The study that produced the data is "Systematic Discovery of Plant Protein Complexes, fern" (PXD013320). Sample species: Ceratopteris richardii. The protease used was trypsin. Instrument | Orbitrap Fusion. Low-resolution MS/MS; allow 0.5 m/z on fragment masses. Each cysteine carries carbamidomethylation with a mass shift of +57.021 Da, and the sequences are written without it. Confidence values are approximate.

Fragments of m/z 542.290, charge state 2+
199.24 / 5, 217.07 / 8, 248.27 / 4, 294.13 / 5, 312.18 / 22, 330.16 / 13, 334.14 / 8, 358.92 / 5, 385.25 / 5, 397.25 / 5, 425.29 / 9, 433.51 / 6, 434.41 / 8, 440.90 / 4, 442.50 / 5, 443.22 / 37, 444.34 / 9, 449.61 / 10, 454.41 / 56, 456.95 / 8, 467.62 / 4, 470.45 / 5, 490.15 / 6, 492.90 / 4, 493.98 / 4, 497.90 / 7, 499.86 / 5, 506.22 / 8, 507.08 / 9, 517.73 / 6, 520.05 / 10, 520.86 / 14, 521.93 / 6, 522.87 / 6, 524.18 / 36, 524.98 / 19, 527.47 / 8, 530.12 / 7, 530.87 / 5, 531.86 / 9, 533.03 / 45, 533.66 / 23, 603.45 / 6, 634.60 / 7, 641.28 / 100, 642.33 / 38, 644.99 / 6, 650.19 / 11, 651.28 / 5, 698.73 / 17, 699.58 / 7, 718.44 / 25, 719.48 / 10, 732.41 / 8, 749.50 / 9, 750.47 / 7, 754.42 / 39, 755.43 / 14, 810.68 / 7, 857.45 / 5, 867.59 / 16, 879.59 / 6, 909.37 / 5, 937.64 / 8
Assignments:
m/z 294.13: y2
m/z 641.28: y5
m/z 754.42: y6
m/z 867.59: y7
m/z 434.41: y7++
m/z 217.07: b2
m/z 330.16: b3
m/z 443.22: b4
m/z 312.18: b3-H2O
m/z 425.29: b4-H2O or y7-H2O++
m/z 533.03: p-H2O++
m/z 444.34: b4 13C
m/z 642.33: y5 13C
m/z 755.43: y6 13C
Sequences that fit:
* DTLLPSYFK - 0.99
Chemical formula: C52H78N10O15 | Calculated monoisotopic mass: 1082.5648 Da | Bond coverage: 4 of 8 | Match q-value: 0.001 | Observed mass: 1082.565 Da | Order taken from the database: D1-T2, P5-Y7, F8-K9